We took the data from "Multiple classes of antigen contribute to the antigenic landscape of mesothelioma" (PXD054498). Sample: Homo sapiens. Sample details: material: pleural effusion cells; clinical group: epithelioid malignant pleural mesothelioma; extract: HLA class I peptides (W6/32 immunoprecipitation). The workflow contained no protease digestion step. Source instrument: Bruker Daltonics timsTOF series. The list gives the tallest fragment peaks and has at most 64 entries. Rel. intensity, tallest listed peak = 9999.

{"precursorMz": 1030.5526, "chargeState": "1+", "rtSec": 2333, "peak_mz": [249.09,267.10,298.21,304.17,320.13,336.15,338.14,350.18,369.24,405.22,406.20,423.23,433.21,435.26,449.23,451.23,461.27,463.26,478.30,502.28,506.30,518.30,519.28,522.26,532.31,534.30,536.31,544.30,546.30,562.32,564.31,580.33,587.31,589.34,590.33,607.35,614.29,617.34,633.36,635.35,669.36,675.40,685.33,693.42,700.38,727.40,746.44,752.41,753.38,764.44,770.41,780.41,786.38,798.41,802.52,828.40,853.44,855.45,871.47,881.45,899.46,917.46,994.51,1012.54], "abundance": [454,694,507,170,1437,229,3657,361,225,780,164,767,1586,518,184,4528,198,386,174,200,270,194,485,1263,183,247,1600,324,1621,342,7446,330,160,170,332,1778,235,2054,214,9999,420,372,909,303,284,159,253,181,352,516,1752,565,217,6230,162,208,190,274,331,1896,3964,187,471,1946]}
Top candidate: EHALLAYTL [confident]
Mods: none | Molecular formula: C48H75N11O14 | Share of listed intensity explained: 82% | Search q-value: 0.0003 | Neutral mass: 1029.545 Da
Fragment annotation:
b6	635.35
b5	564.31
b7	798.41
b4	451.23
b8	899.46
b3	338.14
b6-H2O	617.34
prec-H2O	1012.54
b8-H2O	881.45
a6	607.35
a7	770.41
b5-H2O	546.30
a5	536.31
b4-H2O	433.21
a4	423.23
b2	267.10
b7-H2O	780.41
internal HALL	435.26
y7	764.44
internal ALL	298.21
y6-H2O	675.40
y5-H2O	562.32
y5	580.33
y6	693.42
y7-H2O	746.44
internal AYT	336.15
internal ALLA	369.24
internal LLAY	461.27
y4-H2O	449.23